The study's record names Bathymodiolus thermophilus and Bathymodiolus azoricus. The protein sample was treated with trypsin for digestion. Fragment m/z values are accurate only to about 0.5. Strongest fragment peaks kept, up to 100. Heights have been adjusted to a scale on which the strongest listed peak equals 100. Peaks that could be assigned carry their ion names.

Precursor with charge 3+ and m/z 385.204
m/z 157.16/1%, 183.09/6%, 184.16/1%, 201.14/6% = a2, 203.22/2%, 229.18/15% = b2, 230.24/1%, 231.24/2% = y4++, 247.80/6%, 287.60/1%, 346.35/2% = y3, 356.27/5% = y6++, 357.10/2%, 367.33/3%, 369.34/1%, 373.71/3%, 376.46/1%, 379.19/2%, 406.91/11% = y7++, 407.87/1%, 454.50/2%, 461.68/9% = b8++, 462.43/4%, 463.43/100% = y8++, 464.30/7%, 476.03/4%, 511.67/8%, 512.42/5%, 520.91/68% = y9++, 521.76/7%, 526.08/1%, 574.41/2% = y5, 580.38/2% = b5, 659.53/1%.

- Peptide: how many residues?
  10 residues in total.

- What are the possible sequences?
  1. LDLTHIDNGR (prob. 0.99)

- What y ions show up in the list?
  y3, y4, y5, y6, y7, y8 and y9.

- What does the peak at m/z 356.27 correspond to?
  Peak at m/z 356.27, assigned y6++: the last 6 residues (HIDNGR), charge 2+.

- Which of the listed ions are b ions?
  b2, b5 and b8.